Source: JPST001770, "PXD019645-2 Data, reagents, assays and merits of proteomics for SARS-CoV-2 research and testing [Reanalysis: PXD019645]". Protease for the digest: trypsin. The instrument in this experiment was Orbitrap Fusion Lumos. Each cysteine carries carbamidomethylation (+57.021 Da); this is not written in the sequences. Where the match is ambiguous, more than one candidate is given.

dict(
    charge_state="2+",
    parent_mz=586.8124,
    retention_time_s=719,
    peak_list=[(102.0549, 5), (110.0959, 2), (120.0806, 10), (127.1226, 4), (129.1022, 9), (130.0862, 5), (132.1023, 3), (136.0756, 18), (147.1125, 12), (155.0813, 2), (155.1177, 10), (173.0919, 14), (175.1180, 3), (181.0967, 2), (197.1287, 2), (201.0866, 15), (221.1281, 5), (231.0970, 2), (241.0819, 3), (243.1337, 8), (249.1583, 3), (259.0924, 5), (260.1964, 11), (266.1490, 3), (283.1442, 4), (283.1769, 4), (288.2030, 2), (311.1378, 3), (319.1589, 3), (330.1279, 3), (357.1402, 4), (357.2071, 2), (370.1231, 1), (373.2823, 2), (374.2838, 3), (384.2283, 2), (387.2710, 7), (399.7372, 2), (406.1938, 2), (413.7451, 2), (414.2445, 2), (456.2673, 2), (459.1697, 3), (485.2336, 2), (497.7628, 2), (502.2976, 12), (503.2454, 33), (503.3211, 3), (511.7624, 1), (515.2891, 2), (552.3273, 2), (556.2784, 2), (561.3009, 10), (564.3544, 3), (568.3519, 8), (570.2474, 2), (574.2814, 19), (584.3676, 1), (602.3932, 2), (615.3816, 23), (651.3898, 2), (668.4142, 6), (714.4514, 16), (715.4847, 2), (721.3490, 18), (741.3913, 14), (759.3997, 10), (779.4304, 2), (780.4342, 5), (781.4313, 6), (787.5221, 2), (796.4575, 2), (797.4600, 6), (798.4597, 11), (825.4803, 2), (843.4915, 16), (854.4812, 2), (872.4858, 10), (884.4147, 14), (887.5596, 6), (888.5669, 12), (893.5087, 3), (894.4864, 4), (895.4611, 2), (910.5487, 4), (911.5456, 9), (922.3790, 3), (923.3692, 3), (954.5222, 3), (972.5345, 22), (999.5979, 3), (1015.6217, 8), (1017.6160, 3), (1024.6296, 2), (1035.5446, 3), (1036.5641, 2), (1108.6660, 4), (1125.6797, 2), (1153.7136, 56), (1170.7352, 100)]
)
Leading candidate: AEEEVLDVLR
ID confidence: confident, 99%
Could also be: none
Elemental formula: C50H85N13O19 | Measured neutral mass: 1171.610 Da
Fragment assignments: 102.0549 [Imm-E], 173.0919 [a_2], 175.1180 [y_1], 201.0866 [b_2], 288.2030 [y_2], 330.1279 [b_3], 387.2710 [y_3], 459.1697 [b_4], 502.2976 [y_4], 615.3816 [y_5], 714.4514 [y_6], 825.4803 [y_7-H2O], 843.4915 [y_7], 954.5222 [y_8-H2O], 972.5345 [y_8]